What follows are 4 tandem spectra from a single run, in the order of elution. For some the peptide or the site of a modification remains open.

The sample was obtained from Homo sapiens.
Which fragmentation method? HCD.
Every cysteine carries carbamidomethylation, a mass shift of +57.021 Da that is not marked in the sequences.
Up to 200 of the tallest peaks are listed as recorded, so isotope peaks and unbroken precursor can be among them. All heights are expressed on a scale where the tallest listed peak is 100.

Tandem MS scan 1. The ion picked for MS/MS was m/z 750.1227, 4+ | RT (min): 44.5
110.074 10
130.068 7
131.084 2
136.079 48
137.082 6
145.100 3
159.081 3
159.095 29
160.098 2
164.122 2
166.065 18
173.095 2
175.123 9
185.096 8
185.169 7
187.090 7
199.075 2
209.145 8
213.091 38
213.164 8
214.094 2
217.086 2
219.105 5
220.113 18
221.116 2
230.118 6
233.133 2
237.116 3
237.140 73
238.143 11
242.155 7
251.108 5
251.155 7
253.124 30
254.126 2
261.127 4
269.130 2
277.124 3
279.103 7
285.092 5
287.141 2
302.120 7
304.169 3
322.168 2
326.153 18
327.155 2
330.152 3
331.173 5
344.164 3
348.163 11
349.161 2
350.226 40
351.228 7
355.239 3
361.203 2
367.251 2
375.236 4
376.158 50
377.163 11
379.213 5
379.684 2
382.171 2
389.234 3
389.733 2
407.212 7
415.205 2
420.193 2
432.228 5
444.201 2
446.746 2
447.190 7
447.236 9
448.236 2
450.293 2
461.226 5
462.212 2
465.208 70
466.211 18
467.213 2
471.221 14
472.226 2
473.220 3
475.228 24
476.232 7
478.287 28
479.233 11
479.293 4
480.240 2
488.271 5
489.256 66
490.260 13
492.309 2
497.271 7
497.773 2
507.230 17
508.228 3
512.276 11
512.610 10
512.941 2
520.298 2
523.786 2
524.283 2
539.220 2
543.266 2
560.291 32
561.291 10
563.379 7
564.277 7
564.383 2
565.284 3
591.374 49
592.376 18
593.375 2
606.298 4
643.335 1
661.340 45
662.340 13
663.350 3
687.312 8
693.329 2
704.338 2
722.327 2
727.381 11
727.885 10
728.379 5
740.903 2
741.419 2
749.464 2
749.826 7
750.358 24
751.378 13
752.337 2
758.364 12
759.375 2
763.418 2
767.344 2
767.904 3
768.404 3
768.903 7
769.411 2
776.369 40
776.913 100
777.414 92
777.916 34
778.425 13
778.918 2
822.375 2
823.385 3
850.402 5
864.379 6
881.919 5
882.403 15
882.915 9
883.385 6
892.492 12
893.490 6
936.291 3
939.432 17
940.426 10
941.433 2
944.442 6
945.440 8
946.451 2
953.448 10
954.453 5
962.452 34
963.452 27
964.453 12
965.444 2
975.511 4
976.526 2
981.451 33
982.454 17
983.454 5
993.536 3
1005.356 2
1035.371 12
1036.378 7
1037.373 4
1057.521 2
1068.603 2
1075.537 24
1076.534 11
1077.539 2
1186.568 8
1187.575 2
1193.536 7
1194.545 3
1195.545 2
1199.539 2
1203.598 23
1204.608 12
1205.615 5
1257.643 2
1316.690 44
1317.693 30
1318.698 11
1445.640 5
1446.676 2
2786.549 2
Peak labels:
159.095,Imm-W
160.098,Imm-W+i
175.123,y1
287.141,y2-NH3
304.169,y2
322.168,y6-H2O(2+)
331.173,y6(2+)
379.684,y7-H2O(2+)
415.205,y3-NH3
432.228,y3
473.220,y8-NH3(2+)
489.256,y4
490.260,y4+i
543.266,y5-NH3
560.291,y5
561.291,y5+i
661.340,y6
662.340,y6+i
663.350,y6+2i
758.364,y7-H2O
776.369,y7
944.442,y8-H2O
962.452,y8
963.452,y8+i
964.453,y8+2i
1057.521,y9-H2O
1075.537,y9
1076.534,y9+i
1077.539,y9+2i
1186.568,y10-NH3
1187.575,y10-NH3+i
1203.598,y10
1204.608,y10+i
1205.615,y10+2i
Ranking:
  FLTKEVM[+15.9949]VDDRLVTMQIWDTAGQER	30%
  FLTKEVMVDDRLVTM[+15.9949]QIWDTAGQER	25%
Same sequence; the site is what is uncertain.

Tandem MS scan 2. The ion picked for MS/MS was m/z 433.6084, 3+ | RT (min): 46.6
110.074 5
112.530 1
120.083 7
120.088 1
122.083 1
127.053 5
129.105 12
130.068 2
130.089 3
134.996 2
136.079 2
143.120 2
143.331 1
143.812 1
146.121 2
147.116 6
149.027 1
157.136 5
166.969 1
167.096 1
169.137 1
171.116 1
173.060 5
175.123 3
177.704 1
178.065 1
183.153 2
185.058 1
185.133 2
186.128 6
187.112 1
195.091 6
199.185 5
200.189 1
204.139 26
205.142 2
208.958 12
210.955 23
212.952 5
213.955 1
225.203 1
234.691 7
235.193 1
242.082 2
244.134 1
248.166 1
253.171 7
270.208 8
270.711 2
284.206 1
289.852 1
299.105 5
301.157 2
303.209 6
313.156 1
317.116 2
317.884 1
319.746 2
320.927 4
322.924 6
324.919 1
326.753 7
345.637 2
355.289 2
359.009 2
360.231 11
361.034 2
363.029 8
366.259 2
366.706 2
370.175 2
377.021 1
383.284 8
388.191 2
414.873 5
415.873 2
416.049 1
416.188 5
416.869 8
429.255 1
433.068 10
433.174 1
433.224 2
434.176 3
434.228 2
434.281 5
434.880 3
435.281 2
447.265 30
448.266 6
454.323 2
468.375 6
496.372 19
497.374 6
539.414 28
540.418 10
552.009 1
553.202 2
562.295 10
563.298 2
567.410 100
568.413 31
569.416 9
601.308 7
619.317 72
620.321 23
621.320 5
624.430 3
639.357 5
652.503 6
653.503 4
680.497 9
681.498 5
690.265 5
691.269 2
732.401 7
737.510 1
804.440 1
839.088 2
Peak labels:
360.231,y4
447.265,y5
448.266,y5+i
680.497,b6
681.498,b6+i
732.401,y8
Ranking:
  LKVIILGDSGVGK	90%
Share of listed intensity explained: 9%
Backbone bonds with an ion: 4 of 12
Order taken from the database: L1-I5, G7-D8, G10-K13

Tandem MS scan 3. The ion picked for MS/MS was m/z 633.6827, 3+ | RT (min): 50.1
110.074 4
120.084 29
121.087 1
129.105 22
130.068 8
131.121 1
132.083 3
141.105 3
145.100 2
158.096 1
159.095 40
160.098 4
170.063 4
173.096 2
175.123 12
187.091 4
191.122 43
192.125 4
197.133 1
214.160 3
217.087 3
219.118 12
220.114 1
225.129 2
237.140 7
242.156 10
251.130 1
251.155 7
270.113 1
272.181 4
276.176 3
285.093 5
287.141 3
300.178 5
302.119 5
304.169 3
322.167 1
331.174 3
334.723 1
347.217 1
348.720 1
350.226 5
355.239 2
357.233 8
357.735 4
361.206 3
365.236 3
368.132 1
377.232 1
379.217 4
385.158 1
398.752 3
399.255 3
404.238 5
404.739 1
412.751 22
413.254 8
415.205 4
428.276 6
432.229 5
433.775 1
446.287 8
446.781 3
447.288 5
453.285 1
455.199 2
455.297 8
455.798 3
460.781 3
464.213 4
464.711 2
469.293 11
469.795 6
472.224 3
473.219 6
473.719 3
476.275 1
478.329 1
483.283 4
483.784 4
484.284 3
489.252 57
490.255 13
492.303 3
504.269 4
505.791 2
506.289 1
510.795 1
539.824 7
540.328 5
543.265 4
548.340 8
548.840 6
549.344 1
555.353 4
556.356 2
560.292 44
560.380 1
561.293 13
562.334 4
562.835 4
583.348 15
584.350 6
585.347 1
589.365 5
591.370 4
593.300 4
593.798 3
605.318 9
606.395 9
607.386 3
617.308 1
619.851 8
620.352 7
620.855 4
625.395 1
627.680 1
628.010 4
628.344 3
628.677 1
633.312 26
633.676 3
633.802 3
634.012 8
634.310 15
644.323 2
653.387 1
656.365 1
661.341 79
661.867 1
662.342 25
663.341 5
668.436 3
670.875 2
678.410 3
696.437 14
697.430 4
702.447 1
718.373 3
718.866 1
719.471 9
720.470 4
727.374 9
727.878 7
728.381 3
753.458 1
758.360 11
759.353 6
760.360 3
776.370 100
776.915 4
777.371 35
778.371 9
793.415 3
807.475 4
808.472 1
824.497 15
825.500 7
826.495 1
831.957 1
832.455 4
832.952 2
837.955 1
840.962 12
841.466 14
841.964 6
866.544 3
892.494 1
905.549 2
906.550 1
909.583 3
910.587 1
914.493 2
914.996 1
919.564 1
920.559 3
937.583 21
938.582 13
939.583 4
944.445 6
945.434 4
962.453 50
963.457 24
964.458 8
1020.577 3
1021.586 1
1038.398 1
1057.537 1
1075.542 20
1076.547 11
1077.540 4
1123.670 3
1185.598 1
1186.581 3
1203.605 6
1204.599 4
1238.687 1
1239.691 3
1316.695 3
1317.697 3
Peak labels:
348.720,b6(2+)
404.238,b7-NH3(2+)
404.739,b7-NH3(2+)+i
412.751,b7(2+)
413.254,b7(2+)+i
460.781,b8-NH3(2+)
469.293,b8(2+)
469.795,b8(2+)+i
472.224,y4-NH3
562.334,b9(2+)
562.835,b9(2+)+i
619.851,b10(2+)
620.352,b10(2+)+i
620.855,b10(2+)+2i
627.680,p-H2O(3+)
628.010,p-NH3(3+)
628.344,p-NH3(3+)+i
628.677,p-NH3(3+)+2i
661.867,b11-NH3(2+)
696.437,b6
807.475,b7-NH3
808.472,b7-NH3+i
824.497,b7
825.500,b7+i
841.466,y14-H2O(2+)
841.964,y14-H2O(2+)+i
909.583,a8
910.587,a8+i
919.564,b8-H2O
920.559,b8-NH3
937.583,b8
938.582,b8+i
939.583,b8+2i
1123.670,b9
1238.687,b10
Ranking:
  [+43.0058]-GVRVKLQIWDTAGQER	75%

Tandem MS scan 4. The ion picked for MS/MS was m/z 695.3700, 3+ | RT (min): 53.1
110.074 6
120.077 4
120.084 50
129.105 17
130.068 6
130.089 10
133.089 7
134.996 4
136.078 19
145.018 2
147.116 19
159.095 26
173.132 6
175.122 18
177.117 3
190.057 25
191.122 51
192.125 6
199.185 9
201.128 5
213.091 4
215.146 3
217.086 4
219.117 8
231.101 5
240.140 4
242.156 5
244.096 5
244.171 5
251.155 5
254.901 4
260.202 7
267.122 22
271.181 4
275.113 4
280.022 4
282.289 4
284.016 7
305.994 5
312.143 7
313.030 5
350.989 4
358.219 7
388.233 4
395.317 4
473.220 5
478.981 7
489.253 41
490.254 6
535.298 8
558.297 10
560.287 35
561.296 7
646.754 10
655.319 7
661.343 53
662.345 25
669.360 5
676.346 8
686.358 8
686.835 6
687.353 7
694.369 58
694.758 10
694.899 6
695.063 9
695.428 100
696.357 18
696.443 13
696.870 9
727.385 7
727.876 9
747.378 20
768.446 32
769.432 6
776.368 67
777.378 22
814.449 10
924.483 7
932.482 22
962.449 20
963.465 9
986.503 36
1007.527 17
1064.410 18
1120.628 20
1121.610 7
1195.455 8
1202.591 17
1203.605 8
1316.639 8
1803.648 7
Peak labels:
110.074,Imm-H
120.084,Imm-F
159.095,Imm-W
175.122,y1
240.140,b3-NH3
473.220,y8-NH3(2+)
489.253,y4
490.254,y4+i
560.287,y5
661.343,y6
662.345,y6+i
727.385,y12(2+)
776.368,y7
777.378,y7+i
962.449,y8
Ranking:
  GKAFKVHLQLWDTAGQER	90%
Share of listed intensity explained: 30%
Backbone bonds with an ion: 7 of 17
Order taken from the database: G1-V6, H7-L10, G15-E17